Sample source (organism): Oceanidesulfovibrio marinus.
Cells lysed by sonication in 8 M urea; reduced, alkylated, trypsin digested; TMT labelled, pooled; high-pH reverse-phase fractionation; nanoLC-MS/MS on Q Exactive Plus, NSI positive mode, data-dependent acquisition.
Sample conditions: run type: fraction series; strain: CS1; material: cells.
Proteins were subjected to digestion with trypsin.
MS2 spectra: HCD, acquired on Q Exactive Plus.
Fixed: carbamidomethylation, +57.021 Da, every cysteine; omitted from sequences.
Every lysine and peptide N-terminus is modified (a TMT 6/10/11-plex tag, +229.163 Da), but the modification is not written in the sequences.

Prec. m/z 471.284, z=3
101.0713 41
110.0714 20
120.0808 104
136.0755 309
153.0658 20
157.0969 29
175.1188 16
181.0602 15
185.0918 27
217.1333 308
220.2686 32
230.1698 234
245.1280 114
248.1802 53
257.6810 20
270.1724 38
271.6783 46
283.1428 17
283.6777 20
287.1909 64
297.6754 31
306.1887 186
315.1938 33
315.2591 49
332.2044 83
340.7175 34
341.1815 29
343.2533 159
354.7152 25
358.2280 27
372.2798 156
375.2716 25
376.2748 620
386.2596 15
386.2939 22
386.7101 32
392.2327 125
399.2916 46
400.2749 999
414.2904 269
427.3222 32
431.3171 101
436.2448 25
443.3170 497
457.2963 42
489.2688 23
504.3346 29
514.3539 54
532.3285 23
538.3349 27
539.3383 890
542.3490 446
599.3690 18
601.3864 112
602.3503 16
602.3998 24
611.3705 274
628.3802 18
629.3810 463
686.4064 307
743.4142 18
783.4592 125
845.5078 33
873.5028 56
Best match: LAQSPFYK
Probability: 99%
PTMs: only the fixed ones | Chemical formula: C62[13C]8H108N12[15N]2O16 | Theoretical neutral mass: 1410.8277 Da | Matched intensity: 64% | Bonds covered: 7 of 7 | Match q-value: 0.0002 | Precursor neutral mass: 1410.830 Da | Order taken from the database: none
Explained peaks:
m/z 101.0713: immonium Q
m/z 120.0808: immonium F
m/z 136.0755: immonium Y
m/z 157.0969: int SP-CO
m/z 185.0918: int SP
m/z 217.1333: int PF-CO
m/z 230.1698: tag ion
m/z 245.1280: int PF
m/z 270.1724: y2^2
m/z 315.2591: a1
m/z 343.2533: b1
m/z 376.2748: y1
m/z 386.2939: a2
m/z 392.2327: y4^2
m/z 414.2904: b2
m/z 514.3539: a3
m/z 539.3383: y2
m/z 542.3490: b3
m/z 601.3864: a4
m/z 611.3705: b4-H2O
m/z 629.3810: b4
m/z 686.4064: y3
m/z 783.4592: y4
m/z 845.5078: a6
m/z 873.5028: b6